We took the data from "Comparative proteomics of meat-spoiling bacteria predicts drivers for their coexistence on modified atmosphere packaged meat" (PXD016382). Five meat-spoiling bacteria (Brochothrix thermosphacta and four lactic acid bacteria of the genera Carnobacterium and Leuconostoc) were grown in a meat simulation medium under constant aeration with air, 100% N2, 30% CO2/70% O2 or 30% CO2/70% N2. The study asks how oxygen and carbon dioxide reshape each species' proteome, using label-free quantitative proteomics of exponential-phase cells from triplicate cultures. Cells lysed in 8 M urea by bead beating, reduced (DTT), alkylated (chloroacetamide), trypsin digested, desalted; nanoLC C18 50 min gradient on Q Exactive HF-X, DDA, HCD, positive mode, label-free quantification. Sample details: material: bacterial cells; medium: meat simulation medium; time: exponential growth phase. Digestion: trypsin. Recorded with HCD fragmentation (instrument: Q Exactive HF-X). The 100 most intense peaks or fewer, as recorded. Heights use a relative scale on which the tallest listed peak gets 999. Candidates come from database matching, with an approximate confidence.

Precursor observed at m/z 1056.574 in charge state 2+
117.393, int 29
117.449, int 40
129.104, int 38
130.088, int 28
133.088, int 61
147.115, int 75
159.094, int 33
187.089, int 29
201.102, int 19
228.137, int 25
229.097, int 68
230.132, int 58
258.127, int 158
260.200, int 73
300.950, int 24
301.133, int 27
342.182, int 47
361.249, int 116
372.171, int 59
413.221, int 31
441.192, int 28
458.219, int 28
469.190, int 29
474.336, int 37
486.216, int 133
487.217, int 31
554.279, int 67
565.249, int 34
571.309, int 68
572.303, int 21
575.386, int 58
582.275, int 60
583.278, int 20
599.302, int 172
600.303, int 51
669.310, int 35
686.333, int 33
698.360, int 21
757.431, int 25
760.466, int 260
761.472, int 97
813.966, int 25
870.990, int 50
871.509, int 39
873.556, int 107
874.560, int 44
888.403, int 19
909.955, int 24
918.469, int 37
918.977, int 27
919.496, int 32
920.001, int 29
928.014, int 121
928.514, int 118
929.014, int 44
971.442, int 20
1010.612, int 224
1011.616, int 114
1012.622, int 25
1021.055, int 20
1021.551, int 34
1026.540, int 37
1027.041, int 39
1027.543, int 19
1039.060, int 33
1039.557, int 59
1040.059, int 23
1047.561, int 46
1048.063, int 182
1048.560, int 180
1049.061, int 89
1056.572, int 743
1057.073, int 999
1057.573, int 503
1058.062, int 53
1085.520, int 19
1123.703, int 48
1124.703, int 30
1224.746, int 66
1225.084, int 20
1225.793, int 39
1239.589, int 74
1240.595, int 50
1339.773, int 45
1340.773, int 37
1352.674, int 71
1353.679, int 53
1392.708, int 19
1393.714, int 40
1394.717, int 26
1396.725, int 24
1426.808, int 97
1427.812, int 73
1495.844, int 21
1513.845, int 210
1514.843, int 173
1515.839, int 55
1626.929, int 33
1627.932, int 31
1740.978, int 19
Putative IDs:
#1 AWNNLSSDTIHIGQTLTIK [very strong, 99%]
Formula: C93H150N26O30; Share of listed intensity explained: 89%; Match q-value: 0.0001; From protein: Peptidoglycan hydrolase (RAK27_15350, A0AAW9KA68); Organism: Carnobacterium maltaromaticum; Stretches of unproven order: G13-Q14
Assignments: y1-H2O at 129.104, y1-NH3 at 130.088, y1 at 147.115, imm W at 159.094, int NN-CO at 201.102, int NL at 228.137, int NN at 229.097, a2 at 230.132, b2 at 258.127, y2 at 260.200, int WN at 301.133, int NNL at 342.182, y3 at 361.249, b3 at 372.171, a4 at 458.219, b4-NH3 at 469.190, y4 at 474.336, b4 at 486.216, b4 M+1 at 487.217, a5 at 571.309, y5 at 575.386, b5-NH3 at 582.275, b5-NH3 M+1 at 583.278, b5 at 599.302, b5 M+1 at 600.303, b6-NH3 at 669.310, b6 at 686.333, y14(2+) at 757.431, y7 at 760.466, y7 M+1 at 761.472, y15(2+) at 813.966, y16(2+) at 870.990, y8 at 873.556, y8 M+1 at 874.560, b8 at 888.403, b17-NH3(2+) at 918.469, b17-NH3(2+) M+1 at 918.977, y17-NH3(2+) at 919.496, y17-NH3(2+) M+1 at 920.001, y17(2+) at 928.014, y17(2+) M+1 at 928.514, y17(2+) M+2 at 929.014, b9-H2O at 971.442, y9 at 1010.612, y9 M+1 at 1011.616, y9 M+2 at 1012.622, y18(2+) at 1021.055, y18(2+) M+1 at 1021.551, prec-H2O(2+) at 1047.561, prec-NH3(2+) at 1048.063, prec-NH3(2+) M+1 at 1048.560, prec-NH3(2+) M+2 at 1049.061, prec(2+) at 1056.572, prec(2+) M+1 at 1057.073, prec(2+) M+2 at 1057.573, y10 at 1123.703, y10 M+1 at 1124.703, y11 at 1224.746, b11 at 1239.589, b11 M+1 at 1240.595, y12 at 1339.773, y12 M+1 at 1340.773, b12 at 1352.674, b12 M+1 at 1353.679, y13 at 1426.808, y13 M+1 at 1427.812, y14-H2O at 1495.844, y14 at 1513.845, y14 M+1 at 1514.843, y14 M+2 at 1515.839, y15 at 1626.929, y15 M+1 at 1627.932, y16 at 1740.978